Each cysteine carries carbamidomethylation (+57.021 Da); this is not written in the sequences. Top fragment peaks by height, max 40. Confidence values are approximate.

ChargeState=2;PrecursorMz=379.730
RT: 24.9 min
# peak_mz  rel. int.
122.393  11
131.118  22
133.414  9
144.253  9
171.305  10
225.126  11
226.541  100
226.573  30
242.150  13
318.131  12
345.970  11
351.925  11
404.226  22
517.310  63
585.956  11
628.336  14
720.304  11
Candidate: unassigned

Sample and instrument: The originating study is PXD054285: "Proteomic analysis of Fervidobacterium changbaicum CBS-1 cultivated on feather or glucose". Sampled organism(s): Fervidobacterium changbaicum. Conditions of this sample: strain: CBS-1; genome: CP026721. Protease: trypsin. Tandem mass spectra were obtained on Orbitrap Exploris 480.